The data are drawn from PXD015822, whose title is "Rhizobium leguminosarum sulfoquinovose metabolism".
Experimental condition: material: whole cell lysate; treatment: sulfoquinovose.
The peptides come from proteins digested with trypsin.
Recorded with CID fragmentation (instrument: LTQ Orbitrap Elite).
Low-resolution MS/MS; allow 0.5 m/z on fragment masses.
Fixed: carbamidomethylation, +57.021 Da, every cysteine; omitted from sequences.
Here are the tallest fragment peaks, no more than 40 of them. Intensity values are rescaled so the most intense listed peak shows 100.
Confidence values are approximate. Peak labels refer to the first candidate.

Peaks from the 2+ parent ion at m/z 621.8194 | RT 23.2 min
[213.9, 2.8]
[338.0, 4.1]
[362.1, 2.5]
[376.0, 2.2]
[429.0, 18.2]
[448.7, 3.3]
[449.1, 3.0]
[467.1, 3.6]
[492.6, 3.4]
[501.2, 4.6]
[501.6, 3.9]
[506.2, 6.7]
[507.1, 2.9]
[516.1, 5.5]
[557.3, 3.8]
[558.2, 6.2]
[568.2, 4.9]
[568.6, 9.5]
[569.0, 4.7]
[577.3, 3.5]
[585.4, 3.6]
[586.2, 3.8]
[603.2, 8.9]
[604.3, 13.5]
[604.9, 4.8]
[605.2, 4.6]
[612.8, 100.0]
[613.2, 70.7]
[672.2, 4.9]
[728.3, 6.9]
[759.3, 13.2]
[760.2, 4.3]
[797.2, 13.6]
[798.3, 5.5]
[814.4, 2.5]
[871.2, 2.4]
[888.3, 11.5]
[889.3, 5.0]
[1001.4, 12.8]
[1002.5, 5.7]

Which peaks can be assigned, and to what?
429.0 y5
558.2 y6
672.2 y7
759.3 y8
888.3 y9
1001.4 y10
501.2 y10++
814.4 b7
871.2 y9-NH3
467.1 b4-NH3
797.2 b7-NH3
612.8 precursor-H2O++
760.2 y8 M+1
798.3 b7-NH3 M+1
889.3 y9 M+1
1002.5 y10 M+1

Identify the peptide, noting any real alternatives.
QIIESNEPGAGK
Match confidence: 99%
Alternative assignments: -

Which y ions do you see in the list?
y5, y6, y7, y8, y9 and y10.

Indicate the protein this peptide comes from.
DUF2497 domain-containing protein (GR257_00605, A0A7K3V991, Rhizobium leguminosarum), residues 21 to 32; the same sequence is also encoded elsewhere (other genes: 20).

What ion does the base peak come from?
The ion precursor-H2O++ gives the peak at m/z 612.8; it corresponds to the whole peptide after loss of water.

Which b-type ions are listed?
b7.